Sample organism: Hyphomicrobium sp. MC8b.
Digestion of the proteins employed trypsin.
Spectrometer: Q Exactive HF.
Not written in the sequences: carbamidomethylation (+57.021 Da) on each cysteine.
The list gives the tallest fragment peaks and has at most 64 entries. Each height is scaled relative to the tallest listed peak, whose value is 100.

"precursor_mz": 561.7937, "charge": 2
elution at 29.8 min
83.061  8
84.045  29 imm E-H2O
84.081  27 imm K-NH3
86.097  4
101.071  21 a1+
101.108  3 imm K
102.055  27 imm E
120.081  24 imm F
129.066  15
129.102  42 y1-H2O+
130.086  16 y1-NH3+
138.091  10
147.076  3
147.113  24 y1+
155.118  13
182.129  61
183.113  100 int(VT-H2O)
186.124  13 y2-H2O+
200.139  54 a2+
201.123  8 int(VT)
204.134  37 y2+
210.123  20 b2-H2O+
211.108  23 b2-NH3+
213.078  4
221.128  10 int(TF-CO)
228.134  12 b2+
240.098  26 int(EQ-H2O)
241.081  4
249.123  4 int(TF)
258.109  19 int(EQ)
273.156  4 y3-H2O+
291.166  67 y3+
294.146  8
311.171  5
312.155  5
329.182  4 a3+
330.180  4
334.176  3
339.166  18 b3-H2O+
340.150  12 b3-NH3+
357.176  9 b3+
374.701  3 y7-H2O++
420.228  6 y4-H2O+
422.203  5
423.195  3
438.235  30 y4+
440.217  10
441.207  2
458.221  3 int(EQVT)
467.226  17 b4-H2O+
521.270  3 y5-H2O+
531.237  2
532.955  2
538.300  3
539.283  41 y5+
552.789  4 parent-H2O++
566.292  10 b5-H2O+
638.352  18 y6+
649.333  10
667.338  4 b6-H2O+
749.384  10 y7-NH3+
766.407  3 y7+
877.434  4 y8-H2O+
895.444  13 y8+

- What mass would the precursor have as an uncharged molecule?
  1121.573 Da, found by subtracting 1.00728 from the m/z and multiplying the difference by 2.

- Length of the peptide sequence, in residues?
  A total of 10 residues.

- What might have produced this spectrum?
  QVEQVTFSGK (confidence 99%)

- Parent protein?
  Coenzyme A transferase (HYPDE_37498, N0BFE3, Hyphomicrobium denitrificans), residues 438 to 447.

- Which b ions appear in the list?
  b2 and b3.